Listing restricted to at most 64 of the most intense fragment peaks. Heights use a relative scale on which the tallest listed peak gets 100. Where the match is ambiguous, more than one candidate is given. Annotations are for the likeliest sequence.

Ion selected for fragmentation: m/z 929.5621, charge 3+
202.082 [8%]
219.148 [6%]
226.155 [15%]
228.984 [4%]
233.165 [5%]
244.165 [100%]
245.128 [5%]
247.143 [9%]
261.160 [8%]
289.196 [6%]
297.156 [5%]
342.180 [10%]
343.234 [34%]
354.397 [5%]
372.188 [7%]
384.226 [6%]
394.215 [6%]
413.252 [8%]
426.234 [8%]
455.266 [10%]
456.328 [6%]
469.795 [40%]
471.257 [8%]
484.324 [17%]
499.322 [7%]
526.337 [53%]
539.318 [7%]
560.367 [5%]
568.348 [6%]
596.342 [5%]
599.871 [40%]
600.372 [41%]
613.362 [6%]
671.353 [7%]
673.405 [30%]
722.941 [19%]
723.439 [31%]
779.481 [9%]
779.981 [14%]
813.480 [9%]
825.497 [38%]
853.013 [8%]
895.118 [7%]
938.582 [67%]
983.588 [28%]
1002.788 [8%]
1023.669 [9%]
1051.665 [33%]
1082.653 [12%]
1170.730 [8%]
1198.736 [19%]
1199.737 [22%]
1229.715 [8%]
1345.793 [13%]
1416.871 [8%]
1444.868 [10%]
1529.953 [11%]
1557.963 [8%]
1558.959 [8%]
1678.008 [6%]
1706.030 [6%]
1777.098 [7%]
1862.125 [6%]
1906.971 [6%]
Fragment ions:
- y2 +PK, 244.165
- y3 +V, 343.234
- y5 +GV, 499.322
- y8 +NSL, 813.480
- y10 +GI, 983.588
- y11 +V, 1082.653
- y12 +F, 1229.715
- b4, 484.324
- b7 +PPF, 825.497
- b7²⁺, 413.252
- b8 +I, 938.582
- b8²⁺, 469.795
- b9 +I, 1051.665
- b9²⁺, 526.337
- b10 +F, 1198.736
- b10²⁺, 599.871
- b11 +F, 1345.793
- b11²⁺, 673.405
- b12 +V, 1444.868
- b12²⁺, 722.941
- b13 +L, 1557.963
- b13²⁺, 779.481
- b14²⁺ +F, 853.013
- y2-H2O, 226.155
- a4, 456.328
- a9, 1023.669
- a12, 1416.871
- a13, 1529.953
- int(NS), 202.082
- int(FV-CO), 219.148
- int(FI-CO), 233.165
- int(PF), 245.128
- int(FV), 247.143
- int(FI), 261.160
- int(PPF), 342.180
- int(GINS), 372.188
- int(VGIN), 384.226
- int(FFV), 394.215
- int(LPPF), 455.266
- int(PPFII), 568.348
- b10²⁺ iso1, 600.372
- b12²⁺ iso1, 723.439
- b13²⁺ iso1, 779.981
- b10 iso1, 1199.737
- b13 iso1, 1558.959
Rank 1: RTLLPPFIIFFVLFVGINSLGVVPK (99%)
Matched intensity: 88%
From protein: UPF0324 membrane protein CT0845 (CT0845, Q8KE45)
Location: 274-298
Species: Chlorobaculum tepidum
Precursor neutral mass: 2785.664 Da
Order taken from the database: R1-L4, P5-F7, G16-I17, N18-L20, G21-V22, P24-K25

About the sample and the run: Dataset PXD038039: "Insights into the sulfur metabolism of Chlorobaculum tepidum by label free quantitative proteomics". Sample: Chlorobaculum tepidum TLS. Recorded for this sample: material: whole cell lysate; time: 20 hours post incubation. Proteins were subjected to digestion with trypsin. Fragmentation method: HCD.